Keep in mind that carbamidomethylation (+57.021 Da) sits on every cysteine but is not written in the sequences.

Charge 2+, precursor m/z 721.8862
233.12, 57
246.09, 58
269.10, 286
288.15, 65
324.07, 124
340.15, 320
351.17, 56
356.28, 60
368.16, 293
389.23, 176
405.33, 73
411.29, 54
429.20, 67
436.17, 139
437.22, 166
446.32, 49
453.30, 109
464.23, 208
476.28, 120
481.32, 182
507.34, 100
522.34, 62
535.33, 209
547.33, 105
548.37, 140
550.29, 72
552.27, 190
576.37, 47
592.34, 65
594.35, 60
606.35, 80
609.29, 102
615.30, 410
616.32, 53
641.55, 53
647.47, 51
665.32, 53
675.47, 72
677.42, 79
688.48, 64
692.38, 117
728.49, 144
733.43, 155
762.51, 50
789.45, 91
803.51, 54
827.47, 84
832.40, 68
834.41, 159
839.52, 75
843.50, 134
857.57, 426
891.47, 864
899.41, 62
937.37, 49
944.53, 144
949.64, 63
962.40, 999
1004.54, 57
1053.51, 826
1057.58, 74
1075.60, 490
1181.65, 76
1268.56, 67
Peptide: PGNVIAGTWAAMVR (prob. 99%)
Modifications: none
Chemical formula: C64H103N19O17S
Share of listed intensity explained: 56%
Bond coverage: 10 of 13
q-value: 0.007
Protein's organism: Leishmania donovani
Observed mass: 1441.758 Da
Residues whose order the peaks leave open: P1-N3, M12-V13
Ions assigned:
b3 269.10
a4 340.15
b4-NH3 351.17
b4 368.16
y3 405.33
y8-H2O++ 437.22
y8++ 446.32
a5 453.30
b5-NH3 464.23
y4 476.28
b5 481.32
b6-NH3 535.33
y5 547.33
b6 552.27
b7-NH3 592.34
b7 609.29
b8-H2O 692.38
y6 733.43
y7 834.41
y8 891.47
y9-H2O 944.53
y9 962.40
y10-H2O 1057.58
y10 1075.60
b13 1268.56

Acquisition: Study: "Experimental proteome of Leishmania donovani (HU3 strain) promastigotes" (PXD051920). This one is from Leishmania donovani. Sample details: strain: HU3; material: promastigote cells; time: mid-logarithmic growth phase; medium: RPMI with 10% fetal bovine serum and hemin. The peptides come from proteins digested with trypsin. The instrument was LTQ Orbitrap Velos. Fragment masses are of low resolution, good to about 0.5 m/z.